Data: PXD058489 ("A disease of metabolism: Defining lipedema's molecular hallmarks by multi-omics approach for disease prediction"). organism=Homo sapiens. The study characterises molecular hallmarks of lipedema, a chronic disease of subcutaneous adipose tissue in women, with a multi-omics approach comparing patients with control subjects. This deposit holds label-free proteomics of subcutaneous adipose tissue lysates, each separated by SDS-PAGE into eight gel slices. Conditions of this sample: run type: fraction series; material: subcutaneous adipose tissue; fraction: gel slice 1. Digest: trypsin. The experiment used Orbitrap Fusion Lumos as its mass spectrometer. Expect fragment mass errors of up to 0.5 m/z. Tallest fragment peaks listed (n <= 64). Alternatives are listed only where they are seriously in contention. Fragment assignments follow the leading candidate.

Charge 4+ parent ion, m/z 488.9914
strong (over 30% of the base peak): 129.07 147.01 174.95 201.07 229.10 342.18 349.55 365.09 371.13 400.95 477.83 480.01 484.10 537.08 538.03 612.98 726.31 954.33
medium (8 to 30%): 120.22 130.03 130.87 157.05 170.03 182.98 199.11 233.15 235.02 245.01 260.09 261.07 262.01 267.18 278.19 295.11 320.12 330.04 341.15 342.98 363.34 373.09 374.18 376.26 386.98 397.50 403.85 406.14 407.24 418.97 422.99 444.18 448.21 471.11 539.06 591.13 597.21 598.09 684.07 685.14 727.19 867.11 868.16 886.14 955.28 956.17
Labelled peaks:
y1	147.01
y2	278.19
y3	365.09
y3^2	182.98
y4	480.01
y5	537.08
y6	684.07
y8	886.14
b5	612.98
b6	726.31
b8	954.33
b8^2	477.83
y1-H2O	129.07
b4-H2O	448.21
y5 13C	538.03
b6 13C	727.19
b8 13C	955.28
Proposed peptide: KHEAFLLDLN(+0.98)SFGDSMK
Confidence in the match: 80%
Other contenders: other (confidence 20%)
Neutral mass: 1951.936 Da